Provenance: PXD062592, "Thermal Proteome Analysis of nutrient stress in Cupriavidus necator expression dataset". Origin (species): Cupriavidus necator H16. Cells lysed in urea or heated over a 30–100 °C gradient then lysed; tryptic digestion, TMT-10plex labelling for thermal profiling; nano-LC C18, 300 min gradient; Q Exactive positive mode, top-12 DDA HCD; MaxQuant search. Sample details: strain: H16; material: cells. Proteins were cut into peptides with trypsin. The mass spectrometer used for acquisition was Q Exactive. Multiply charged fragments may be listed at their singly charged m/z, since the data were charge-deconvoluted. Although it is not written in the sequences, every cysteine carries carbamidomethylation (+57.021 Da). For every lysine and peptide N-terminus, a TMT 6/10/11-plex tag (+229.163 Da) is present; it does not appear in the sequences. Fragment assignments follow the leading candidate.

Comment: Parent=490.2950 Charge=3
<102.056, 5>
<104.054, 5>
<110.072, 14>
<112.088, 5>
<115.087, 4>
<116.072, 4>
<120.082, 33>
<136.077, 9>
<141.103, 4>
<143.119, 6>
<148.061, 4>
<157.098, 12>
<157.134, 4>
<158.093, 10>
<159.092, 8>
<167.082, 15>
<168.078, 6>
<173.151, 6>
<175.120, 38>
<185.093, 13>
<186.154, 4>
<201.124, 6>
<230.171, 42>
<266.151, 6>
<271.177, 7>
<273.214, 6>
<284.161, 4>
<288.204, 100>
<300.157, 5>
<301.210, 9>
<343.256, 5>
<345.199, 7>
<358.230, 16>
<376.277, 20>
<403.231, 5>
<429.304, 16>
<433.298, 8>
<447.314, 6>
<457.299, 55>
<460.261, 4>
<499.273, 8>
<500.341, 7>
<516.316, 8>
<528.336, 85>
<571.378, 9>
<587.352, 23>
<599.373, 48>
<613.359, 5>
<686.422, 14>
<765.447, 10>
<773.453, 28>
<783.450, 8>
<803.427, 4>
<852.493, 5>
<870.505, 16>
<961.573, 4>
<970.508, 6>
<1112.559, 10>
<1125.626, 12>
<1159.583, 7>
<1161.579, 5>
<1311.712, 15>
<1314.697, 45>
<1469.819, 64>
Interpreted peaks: 175.12 (y1 +R) | 288.20 (y2 +I) | 403.23 (y3 +D) | 516.32 (y4 +L) | 587.35 (y5 +A) | 686.42 (y6 +V) | 773.45 (y7 +S) | 870.51 (y8 +P) | 301.21 (b1 +A) | 358.23 (b2 +G) | 457.30 (b3 +V) | 528.34 (b4 +A) | 599.37 (b5 +A) | 158.09 (y1-NH3) | 271.18 (y2-NH3) | 852.49 (y8-H2O) | 765.45 (b7-H2O) | 273.21 (a1) | 429.30 (a3) | 500.34 (a4) | 571.38 (a5) | 157.10 (internal-GV) | 167.08 (internal-PS-H2O) | 185.09 (internal-PS) | 266.15 (internal-PSV-H2O) | 284.16 (internal-PSV) | 300.16 (internal-ALD) | 112.09 (Imm-R-NH3) | 230.17 (intact tag)
Assignment: AGVAAPSVALDIR, 50%; else AGVAAPSVAIDIR, 50%
Observed mass: 1467.863 Da